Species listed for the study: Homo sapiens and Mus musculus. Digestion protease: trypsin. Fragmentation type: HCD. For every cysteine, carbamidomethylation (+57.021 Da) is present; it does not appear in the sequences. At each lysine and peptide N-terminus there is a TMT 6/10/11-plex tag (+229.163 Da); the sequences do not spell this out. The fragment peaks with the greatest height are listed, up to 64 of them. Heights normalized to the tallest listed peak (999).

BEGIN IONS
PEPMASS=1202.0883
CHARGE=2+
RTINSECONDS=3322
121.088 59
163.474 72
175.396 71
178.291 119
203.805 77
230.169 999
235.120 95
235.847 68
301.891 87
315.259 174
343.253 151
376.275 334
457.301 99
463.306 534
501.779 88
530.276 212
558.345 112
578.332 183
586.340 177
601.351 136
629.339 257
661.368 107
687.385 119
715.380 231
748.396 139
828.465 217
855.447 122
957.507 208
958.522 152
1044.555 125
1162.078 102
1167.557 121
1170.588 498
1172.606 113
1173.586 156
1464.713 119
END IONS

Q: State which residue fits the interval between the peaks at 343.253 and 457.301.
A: Spacing 114.048 -> asparagine (N), residue mass 114.043.

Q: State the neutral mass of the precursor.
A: In daltons, 2402.162, from (m/z − 1.00728) × 2.

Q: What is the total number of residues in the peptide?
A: Residues: 16.

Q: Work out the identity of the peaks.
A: 376.275: y1 +K; 463.306: y2 +S; 578.332: y3 +D; 343.253: b1 +I; 457.301: b2 +N; 586.340: b3 +E; 715.380: b4 +E; 828.465: b5 +L; 957.507: b6 +E; 1172.606: b8 +SQ; 661.368: y4-CH4SO; 315.259: a1; 558.345: a3; 687.385: a4; 230.169: cleaved tag

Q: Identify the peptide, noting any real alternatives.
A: INEELESQYQQSM[Oxidation]DSK (confident, 99%)

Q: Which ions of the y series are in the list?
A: y1, y2 and y3.

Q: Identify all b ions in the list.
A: b1, b2, b3, b4, b5, b6 and b8.

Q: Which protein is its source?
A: Small acidic protein (SMAP, O00193, Homo sapiens), residues 76 to 91; it is shared, with other genes numbering 2.